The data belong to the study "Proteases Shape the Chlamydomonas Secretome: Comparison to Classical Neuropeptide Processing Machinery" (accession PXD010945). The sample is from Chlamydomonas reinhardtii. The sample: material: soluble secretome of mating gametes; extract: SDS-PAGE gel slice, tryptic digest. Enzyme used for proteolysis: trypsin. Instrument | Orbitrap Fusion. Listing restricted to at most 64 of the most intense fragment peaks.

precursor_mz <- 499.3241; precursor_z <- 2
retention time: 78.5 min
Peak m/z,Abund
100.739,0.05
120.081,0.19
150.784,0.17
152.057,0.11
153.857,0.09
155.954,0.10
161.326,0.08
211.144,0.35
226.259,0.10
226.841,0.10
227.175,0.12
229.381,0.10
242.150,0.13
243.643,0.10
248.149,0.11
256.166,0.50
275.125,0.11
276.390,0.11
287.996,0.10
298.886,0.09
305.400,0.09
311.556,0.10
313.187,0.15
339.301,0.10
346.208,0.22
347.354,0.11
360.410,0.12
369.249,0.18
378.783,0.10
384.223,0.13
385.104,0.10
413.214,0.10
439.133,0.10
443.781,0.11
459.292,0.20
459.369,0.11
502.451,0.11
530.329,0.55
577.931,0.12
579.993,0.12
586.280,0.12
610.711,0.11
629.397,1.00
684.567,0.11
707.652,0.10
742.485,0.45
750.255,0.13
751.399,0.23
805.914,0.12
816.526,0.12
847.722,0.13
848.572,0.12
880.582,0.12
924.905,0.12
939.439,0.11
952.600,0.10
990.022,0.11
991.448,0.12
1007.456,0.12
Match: AALLVAIQAK
Chance of being right: 99%
Mods: none; Monoisotopic mass: 996.6332 Da; Precursor mass error: +0.5 ppm; Bonds covered: 5 of 9; Protein: ADP-ribosylglycohydrolase (CHLRE_11g477950v5, A0A2K3D8I0); Organism: Chlamydomonas reinhardtii; Measured neutral mass: 996.634 Da
Annotated peaks: 346.21: y3, 459.29: y4, 530.33: y5, 629.40: y6, 742.49: y7, 256.17: b3, 369.25: b4, 313.19: internal AIQ, 384.22: internal AIQA